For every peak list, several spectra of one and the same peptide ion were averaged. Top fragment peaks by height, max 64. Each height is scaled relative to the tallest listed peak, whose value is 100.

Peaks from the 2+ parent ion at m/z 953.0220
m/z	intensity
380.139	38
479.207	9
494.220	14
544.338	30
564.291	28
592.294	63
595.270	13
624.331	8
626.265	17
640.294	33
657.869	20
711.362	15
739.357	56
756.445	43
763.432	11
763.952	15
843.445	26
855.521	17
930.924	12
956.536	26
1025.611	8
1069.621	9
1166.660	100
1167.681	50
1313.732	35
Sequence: YSEIVFPILSPDPATKK
Reliability: 0.99
Mods: none
Calculated monoisotopic mass: 1904.0295 Da
Intensity explained: 70%
Backbone bonds with an ion: 7 of 16
From protein: Cytochrome f (petA, P46617)
Organism: Zea mays
Stretches of unproven order: Y1-E3, I4-V5, S10-D12, P13-K17
Fragment matches:
| m/z | ion |
|---|---|
| 380.14 | b3 |
| 544.34 | y5 |
| 564.29 | a5 |
| 592.29 | b5 |
| 711.36 | a6 |
| 739.36 | b6 |
| 763.43 | y14++ |
| 843.45 | y8 |
| 956.54 | y9 |
| 1069.62 | y10 |
| 1166.66 | y11 |
| 1167.68 | y11 M+1 |
| 1313.73 | y12 |

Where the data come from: Biological source: Zea mays. The peptide ions were fragmented by CID.